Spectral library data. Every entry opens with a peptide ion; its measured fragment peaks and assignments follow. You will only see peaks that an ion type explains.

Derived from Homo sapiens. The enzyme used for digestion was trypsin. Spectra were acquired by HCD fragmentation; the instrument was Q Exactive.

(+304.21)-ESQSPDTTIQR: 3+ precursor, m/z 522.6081
(101.071,24) <immonium Q>
(102.055,4) <immonium E>
(112.087,4) <immonium R-NH3>
(157.097,9) <internal-SP-CO>
(158.092,6) <y1-NH3>
(167.082,4) <internal-SP-H2O>
(175.119,41) <y1>
(185.092,26) <internal-SP>
(198.087,11) <internal-SQ-H2O>
(199.071,9) <internal-DT-H2O>
(203.103,3) <internal-TT>
(213.087,35) <internal-PD>
(216.098,6) <internal-SQ>
(217.082,3) <internal-DT>
(242.150,6) <internal-IQ>
(282.109,5) <internal-SPD-H2O>
(286.151,24) <y2-NH3>
(296.124,6) <internal-PDT-H2O>
(300.119,13) <internal-SPD>
(303.177,18) <y2>
(305.214,19) <tag ion>
(314.134,9) <internal-PDT>
(318.129,3) <internal-DTT>
(399.235,6) <y3-NH3>
(406.262,17) <a1>
(406.717,7) <y7-H2O(2+)>
(415.183,8) <internal-PDTT>
(415.722,12) <y7(2+)>
(416.262,20) <y3>
(434.257,100) <b1>
(493.294,14) <a2>
(503.279,34) <b2-H2O>
(517.309,28) <y4>
(600.346,5) <y5-H2O>
(601.328,3) <y5-NH3>
(618.357,100) <y5>
(621.353,24) <a3>
(631.338,10) <b3-H2O>
(649.348,59) <b3>
(708.384,11) <a4>
(715.373,19) <y6-H2O>
(718.369,9) <b4-H2O>
(719.355,4) <b4-NH3>
(733.384,70) <y6>
(736.380,21) <b4>
(812.427,9) <y7-H2O>
(813.417,5) <y7-NH3>
(830.436,73) <y7>
(917.470,15) <y8>
Probability correct: 0.99

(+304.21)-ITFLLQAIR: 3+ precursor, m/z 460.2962
(101.071,7) <immonium Q>
(112.087,4) <immonium R-NH3>
(120.081,100) <immonium F>
(157.108,1) <y1-H2O>
(157.133,12) <internal-AI-CO>
(158.092,15) <y1-NH3>
(172.108,5) <internal-QA-CO>
(175.119,50) <y1>
(185.128,5) <internal-AI>
(199.180,6) <internal-LL-CO>
(200.103,9) <internal-QA>
(221.128,3) <internal-TF-CO>
(227.175,1) <internal-LL>
(233.164,4) <internal-FL-CO>
(242.150,16) <internal-LQ>
(249.123,1) <internal-TF>
(261.159,1) <internal-FL>
(271.176,17) <y2-NH3>
(288.203,11) <y2>
(305.214,14) <tag ion>
(313.186,17) <internal-LQA>
(342.213,8) <y3-NH3>
(355.234,3) <internal-LLQ>
(359.240,36) <y3>
(390.303,26) <a1>
(418.298,59) <b1>
(426.270,4) <internal-LLQA>
(469.288,11) <y4-H2O>
(470.271,18) <y4-NH3>
(487.298,70) <y4>
(491.352,5) <a2>
(501.335,43) <b2-H2O>
(519.346,81) <b2>
(583.355,4) <y5-NH3>
(600.382,70) <y5>
(638.419,29) <a3>
(648.404,19) <b3-H2O>
(666.414,65) <b3>
(696.437,2) <y6-NH3>
(713.466,22) <y6>
(751.503,6) <a4>
(779.497,20) <b4>
(860.537,4) <y7>
(892.577,1) <b5>
Probability correct: 0.99

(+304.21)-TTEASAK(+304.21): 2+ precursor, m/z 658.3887
(102.055,12) <immonium E>
(305.214,62) <tag ion>
(378.267,9) <a1>
(406.262,39) <b1>
(451.320,100) <y1>
(504.346,7) <y2-H2O>
(522.357,33) <y2>
(591.376,5) <y3-H2O>
(592.363,10) <y3-NH3>
(609.390,38) <y3>
(636.351,13) <b3>
(689.377,5) <b4-H2O>
(707.389,37) <b4>
(766.425,7) <a5>
(776.411,16) <b5-H2O>
(794.421,28) <b5>
(837.463,6) <a6>
(847.444,9) <b6-H2O>
(865.457,19) <b6>
(910.514,20) <y6>
Probability correct: 0.85

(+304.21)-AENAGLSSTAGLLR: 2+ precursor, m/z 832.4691
(112.087,9) <immonium R-NH3>
(143.118,5) <internal-GL-CO>
(158.092,20) <y1-NH3>
(171.113,5) <internal-GL>
(175.119,100) <y1>
(230.114,5) <internal-TAG>
(242.150,10) <internal-AGL>
(243.109,5) <internal-NAG>
(271.176,26) <y2-NH3>
(288.203,11) <y2>
(305.214,32) <tag ion>
(315.129,5) <internal-ENA>
(348.257,28) <a1>
(376.251,48) <b1>
(401.287,5) <y3>
(441.282,9) <y4-NH3>
(458.308,14) <y4>
(477.300,8) <a2>
(505.294,27) <b2>
(512.319,4) <y5-NH3>
(529.346,19) <y5>
(591.341,7) <a3>
(619.337,31) <b3>
(630.393,15) <y6>
(662.380,8) <a4>
(690.375,22) <b4>
(717.426,17) <y7>
(747.396,50) <b5>
(804.457,24) <y8>
(823.461,9) <prec-H2O(2+)>
(860.481,23) <b6>
(917.544,9) <y9>
(929.507,4) <b7-H2O>
(947.513,11) <b7>
(974.563,34) <y10>
(1045.600,30) <y11>
(1117.587,4) <b9-H2O>
(1135.594,4) <b9>
(1142.619,15) <y12-NH3>
(1159.643,54) <y12>
(1263.653,9) <b11>
(1270.678,6) <y13-H2O>
(1288.685,28) <y13>
Probability correct: 0.99